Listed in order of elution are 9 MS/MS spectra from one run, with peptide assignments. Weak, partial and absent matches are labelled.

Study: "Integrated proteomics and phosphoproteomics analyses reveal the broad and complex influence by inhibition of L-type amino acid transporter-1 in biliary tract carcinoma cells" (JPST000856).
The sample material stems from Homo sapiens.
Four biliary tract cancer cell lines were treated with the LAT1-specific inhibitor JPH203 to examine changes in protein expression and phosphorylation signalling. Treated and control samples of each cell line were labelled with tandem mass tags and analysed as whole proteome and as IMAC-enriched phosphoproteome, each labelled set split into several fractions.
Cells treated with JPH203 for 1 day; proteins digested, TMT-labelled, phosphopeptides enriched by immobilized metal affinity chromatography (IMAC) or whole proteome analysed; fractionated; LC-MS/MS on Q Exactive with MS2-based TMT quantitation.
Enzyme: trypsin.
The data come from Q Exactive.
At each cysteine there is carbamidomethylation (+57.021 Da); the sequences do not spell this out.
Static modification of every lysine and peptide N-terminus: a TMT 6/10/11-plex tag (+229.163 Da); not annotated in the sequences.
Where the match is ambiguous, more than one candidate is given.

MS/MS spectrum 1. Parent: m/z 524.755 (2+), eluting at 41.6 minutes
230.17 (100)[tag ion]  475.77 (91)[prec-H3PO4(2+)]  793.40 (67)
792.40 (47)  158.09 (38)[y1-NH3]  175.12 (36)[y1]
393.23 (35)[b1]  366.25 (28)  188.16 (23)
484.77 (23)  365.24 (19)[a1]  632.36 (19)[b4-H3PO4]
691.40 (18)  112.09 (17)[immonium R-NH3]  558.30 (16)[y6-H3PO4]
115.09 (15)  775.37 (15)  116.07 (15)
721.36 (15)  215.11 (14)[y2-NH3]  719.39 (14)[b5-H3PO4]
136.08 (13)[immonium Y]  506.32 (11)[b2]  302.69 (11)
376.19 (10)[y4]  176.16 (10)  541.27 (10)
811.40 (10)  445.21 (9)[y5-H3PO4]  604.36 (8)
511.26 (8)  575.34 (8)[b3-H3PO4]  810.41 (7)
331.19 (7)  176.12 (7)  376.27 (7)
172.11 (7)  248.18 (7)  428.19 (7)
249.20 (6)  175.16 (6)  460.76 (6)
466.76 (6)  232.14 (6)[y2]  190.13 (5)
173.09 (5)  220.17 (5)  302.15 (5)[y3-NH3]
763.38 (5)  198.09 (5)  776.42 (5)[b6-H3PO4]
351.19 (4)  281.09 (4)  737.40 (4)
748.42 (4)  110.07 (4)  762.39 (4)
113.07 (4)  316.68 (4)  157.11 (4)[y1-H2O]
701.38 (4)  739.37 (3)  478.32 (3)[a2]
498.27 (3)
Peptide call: YLS(ph)GSGR (confidence 0.95)
PTMs: phosphorylation on S3
Matched intensity: 51%
Organism: Homo sapiens

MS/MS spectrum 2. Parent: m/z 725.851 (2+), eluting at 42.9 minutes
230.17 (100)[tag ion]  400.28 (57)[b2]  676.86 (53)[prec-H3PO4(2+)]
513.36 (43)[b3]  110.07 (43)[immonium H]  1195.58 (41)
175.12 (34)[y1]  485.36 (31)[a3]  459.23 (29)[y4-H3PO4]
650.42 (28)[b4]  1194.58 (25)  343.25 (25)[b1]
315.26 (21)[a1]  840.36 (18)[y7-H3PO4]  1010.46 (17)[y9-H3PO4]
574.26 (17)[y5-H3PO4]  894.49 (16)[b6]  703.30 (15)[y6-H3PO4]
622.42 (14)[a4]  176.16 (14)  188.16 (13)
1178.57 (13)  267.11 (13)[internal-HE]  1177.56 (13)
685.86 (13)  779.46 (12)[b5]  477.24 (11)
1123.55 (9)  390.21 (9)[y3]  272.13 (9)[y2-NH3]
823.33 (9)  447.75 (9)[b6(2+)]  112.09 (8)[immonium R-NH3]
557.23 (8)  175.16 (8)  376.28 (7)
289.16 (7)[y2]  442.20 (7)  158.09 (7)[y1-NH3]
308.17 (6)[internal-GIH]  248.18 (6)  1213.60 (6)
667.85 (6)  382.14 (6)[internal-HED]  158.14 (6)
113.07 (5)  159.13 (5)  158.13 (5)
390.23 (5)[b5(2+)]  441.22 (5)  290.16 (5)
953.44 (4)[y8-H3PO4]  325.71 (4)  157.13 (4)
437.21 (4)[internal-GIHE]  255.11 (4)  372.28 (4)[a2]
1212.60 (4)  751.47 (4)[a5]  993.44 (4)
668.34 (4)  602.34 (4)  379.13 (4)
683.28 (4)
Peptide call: LGIHEDS(ph)TNR (confidence 0.95)
PTMs: phosphorylation on S7
Matched intensity: 71%
Organism: Homo sapiens

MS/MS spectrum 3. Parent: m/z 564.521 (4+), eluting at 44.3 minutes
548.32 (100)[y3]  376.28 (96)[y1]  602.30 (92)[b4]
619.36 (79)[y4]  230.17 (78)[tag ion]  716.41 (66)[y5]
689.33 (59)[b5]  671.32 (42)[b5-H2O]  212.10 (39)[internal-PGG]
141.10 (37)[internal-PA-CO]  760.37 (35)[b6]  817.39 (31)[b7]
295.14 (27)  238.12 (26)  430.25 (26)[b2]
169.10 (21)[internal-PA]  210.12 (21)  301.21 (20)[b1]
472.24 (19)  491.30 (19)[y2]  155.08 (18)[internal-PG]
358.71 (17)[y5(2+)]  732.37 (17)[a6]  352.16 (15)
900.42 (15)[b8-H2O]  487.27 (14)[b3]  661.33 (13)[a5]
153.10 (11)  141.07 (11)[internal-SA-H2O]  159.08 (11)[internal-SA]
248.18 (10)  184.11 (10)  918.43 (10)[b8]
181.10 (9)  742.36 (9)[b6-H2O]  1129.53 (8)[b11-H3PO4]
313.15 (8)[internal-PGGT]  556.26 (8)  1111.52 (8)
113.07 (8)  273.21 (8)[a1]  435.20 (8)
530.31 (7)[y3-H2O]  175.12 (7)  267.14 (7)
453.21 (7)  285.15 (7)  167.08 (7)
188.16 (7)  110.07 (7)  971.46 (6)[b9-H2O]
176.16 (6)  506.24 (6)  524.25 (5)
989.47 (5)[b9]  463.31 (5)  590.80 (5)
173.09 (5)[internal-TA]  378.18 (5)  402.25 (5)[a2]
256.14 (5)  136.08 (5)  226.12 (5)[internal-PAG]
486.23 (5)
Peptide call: AEGDSAGTAGT(ph)PGGTPAGDK (confidence 0.60) or AEGDSAGTAGTPGGT(ph)PAGDK (confidence 0.40)
Organism: Homo sapiens

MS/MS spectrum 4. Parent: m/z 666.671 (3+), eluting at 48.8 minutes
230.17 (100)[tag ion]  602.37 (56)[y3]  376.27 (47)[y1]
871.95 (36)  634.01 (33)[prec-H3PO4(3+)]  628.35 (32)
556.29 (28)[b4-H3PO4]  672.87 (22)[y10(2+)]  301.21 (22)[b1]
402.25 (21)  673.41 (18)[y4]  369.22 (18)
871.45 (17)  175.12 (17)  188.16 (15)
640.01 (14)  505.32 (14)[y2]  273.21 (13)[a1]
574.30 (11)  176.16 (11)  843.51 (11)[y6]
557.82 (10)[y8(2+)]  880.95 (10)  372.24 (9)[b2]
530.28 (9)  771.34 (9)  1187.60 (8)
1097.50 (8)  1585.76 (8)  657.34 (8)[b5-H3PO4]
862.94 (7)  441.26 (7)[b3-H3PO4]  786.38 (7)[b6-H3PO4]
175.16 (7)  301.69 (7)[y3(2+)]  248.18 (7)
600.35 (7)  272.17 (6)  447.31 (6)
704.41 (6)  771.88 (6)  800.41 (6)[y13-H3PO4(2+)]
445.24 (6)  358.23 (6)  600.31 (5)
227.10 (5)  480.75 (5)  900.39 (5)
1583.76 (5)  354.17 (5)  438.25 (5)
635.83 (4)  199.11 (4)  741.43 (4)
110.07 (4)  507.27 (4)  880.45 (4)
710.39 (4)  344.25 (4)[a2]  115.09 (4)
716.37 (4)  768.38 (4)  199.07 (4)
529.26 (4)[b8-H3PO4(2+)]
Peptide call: AAS(ph)DTERDGLAPEK (confidence 0.90) or AASDT(ph)ERDGLAPEK (confidence 0.10)
PTMs: phosphorylation on S3
Matched intensity: 52%
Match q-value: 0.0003
Organism: Homo sapiens

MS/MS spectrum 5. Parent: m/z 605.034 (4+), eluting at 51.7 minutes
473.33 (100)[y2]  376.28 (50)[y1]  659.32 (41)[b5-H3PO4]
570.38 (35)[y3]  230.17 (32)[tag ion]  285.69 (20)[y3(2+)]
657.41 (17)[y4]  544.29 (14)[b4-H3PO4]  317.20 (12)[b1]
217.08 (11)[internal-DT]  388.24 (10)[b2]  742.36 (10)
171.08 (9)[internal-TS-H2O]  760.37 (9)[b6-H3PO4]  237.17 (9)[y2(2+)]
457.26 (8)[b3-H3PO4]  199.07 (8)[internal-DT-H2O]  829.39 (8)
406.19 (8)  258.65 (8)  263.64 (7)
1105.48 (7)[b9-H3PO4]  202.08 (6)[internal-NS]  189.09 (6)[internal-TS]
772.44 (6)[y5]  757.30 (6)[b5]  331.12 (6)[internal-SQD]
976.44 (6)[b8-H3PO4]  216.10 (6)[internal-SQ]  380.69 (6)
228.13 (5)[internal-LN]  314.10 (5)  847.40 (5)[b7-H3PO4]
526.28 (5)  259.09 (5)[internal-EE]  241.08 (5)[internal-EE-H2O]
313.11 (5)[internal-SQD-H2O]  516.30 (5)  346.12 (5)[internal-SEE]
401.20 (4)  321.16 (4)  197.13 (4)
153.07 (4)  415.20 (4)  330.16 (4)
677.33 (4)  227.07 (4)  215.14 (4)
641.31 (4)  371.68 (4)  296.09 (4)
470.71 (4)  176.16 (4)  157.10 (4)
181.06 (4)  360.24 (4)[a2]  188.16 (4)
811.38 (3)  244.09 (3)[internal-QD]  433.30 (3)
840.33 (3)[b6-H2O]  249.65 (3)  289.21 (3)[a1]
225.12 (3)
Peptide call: SAS(ph)SDTSEELNSQDSPPK (confidence 0.85) or SASS(ph)DTSEELNSQDSPPK (confidence 0.15)
PTMs: phosphorylation on S3
Matched intensity: 77%
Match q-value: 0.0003
Organism: Homo sapiens

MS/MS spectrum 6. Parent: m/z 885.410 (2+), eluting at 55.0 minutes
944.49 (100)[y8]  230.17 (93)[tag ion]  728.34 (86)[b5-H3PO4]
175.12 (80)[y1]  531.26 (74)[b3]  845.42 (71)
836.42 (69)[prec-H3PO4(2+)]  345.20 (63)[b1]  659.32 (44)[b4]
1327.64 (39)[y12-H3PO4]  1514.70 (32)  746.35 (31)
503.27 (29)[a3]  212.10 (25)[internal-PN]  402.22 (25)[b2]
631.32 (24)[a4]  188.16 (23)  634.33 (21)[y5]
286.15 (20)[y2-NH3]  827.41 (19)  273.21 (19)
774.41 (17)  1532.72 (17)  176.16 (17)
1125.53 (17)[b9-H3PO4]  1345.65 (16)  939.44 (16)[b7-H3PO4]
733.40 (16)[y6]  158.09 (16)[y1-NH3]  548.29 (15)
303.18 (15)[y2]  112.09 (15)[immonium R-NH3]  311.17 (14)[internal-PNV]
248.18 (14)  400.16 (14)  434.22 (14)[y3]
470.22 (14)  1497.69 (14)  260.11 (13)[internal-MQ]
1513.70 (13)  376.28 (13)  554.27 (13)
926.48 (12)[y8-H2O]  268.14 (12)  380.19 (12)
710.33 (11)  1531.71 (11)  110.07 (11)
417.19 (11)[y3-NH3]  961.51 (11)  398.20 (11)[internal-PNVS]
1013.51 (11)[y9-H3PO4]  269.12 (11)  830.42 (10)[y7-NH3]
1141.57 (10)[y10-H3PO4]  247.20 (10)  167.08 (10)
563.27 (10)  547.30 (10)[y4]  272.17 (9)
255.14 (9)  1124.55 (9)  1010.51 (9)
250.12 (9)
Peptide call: DGEQS(ph)PNVSLMQR (confidence 0.99)
PTMs: phosphorylation on S5
Matched intensity: 66%
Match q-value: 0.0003
Organism: Homo sapiens

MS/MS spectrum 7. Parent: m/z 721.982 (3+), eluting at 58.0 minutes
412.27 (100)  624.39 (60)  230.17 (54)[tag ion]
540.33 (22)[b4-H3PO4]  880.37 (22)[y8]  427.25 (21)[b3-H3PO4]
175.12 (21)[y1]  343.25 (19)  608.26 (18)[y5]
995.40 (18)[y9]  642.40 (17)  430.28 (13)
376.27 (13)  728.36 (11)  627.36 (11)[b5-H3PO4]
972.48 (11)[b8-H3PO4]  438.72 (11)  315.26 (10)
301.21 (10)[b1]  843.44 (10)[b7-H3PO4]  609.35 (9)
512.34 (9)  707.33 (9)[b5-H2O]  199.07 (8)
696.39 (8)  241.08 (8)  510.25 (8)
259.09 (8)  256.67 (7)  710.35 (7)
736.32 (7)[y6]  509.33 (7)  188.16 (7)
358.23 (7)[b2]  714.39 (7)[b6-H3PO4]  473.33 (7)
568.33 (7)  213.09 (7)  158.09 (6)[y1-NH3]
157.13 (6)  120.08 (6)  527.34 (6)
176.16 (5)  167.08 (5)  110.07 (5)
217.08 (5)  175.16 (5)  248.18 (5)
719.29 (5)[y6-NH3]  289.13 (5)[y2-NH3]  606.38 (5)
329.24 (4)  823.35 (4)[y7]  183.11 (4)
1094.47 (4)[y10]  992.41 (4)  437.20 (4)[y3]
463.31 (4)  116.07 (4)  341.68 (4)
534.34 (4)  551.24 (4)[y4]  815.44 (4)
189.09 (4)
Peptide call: AGS(ph)ISSEEVDGSQGNMMR (confidence 0.98)
PTMs: phosphorylation on S3
Matched intensity: 38%
Organism: Homo sapiens

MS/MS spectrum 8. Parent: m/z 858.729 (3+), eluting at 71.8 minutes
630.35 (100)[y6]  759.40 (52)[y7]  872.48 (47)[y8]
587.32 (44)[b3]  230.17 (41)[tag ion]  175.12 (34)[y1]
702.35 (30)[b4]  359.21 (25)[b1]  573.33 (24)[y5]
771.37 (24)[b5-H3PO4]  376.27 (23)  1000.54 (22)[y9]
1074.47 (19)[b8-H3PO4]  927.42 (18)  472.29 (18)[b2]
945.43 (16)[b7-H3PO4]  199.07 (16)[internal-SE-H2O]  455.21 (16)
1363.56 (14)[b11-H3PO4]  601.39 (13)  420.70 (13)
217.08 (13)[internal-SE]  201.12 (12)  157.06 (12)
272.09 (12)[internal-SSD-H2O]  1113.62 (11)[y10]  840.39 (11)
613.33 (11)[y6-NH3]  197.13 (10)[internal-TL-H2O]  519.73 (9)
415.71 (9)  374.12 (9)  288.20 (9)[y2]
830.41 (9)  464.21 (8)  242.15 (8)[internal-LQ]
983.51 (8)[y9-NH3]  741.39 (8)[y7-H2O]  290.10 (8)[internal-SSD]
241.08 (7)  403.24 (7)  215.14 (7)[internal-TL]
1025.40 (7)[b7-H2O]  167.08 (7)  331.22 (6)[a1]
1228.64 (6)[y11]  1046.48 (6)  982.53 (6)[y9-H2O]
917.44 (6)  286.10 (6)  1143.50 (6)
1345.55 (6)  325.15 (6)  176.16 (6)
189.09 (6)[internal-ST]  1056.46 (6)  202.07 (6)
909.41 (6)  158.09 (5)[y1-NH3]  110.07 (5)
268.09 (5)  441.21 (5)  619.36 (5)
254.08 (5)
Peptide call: ELDDS(ph)SSESSDLQLEGPSTLR (confidence 0.65) or ELDDSS(ph)SESSDLQLEGPSTLR (confidence 0.20) or ELDDSSS(ph)ESSDLQLEGPSTLR (confidence 0.10)
Organism: Homo sapiens

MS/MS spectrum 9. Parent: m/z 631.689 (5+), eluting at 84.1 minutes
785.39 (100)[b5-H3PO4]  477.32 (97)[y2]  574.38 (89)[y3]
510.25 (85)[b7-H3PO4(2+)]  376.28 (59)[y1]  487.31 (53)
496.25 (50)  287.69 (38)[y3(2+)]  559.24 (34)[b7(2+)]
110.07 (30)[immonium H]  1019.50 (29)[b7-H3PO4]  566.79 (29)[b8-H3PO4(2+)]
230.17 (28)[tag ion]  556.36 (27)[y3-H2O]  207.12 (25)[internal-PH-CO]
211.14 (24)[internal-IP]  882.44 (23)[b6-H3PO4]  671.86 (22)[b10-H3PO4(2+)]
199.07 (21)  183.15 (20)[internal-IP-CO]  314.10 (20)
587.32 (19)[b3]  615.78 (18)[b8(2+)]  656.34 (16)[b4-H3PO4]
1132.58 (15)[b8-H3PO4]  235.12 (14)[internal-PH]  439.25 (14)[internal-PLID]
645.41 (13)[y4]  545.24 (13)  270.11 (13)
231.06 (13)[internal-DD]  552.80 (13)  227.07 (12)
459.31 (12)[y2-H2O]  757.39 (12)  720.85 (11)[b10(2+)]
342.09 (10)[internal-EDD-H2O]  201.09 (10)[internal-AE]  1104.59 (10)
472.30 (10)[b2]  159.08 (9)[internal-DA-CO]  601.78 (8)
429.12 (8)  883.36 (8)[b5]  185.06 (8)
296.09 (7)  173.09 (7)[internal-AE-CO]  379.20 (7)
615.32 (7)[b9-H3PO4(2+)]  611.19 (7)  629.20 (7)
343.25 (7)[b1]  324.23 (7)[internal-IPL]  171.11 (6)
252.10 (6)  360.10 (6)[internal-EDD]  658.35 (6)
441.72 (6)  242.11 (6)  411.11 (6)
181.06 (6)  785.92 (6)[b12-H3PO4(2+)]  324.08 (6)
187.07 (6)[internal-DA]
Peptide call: IEDS(ph)EPHIPLIDDT(ph)DAEDDAPTK (confidence 0.99)
PTMs: phosphorylation on S4 and phosphorylation on T14
Matched intensity: 76%
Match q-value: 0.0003
Organism: Homo sapiens